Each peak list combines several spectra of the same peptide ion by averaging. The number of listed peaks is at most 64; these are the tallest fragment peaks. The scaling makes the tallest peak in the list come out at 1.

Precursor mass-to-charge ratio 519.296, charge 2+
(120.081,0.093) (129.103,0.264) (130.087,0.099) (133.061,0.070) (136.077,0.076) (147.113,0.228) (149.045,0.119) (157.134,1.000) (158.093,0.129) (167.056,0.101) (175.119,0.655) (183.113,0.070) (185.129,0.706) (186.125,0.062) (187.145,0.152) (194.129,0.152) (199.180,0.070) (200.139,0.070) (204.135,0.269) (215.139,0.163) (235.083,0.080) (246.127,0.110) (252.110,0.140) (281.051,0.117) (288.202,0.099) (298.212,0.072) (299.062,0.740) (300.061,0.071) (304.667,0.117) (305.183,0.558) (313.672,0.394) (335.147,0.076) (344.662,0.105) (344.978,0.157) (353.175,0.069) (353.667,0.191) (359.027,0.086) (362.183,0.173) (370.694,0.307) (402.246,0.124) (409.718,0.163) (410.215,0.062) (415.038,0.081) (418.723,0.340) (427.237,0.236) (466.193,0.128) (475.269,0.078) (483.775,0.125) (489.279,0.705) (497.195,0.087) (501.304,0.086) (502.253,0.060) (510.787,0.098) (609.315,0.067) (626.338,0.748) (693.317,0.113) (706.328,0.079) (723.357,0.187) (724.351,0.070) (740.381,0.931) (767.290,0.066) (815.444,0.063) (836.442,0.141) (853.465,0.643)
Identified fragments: 157.134 a2+; 158.093 y1-NH3+; 175.119 y1+; 185.129 b2+; 252.110 internal-NH; 288.202 y2+; 298.212 b3+; 304.667 y5-H2O++; 313.672 y5++; 362.183 y6-NH3++; 370.694 y6++; 402.246 y3+; 418.723 y7-NH3++; 427.237 y7++; 475.269 y8-NH3++; 483.775 y8++; 489.279 y4+; 510.787 prec-NH3++; 609.315 y5-NH3+; 626.338 y5+; 723.357 y6-NH3+; 724.351 y6-NH3+ 13C; 740.381 y6+; 836.442 y7-NH3+; 853.465 y7+
Ranked matches:
1. ALLNHSNLR - near certain
Modifications: none
Chemical formula: C44H76N16O13
Share of listed intensity explained: 61%
Protein's organism: Escherichia coli

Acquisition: Sampled organism(s): Escherichia coli. Fragmentation = HCD.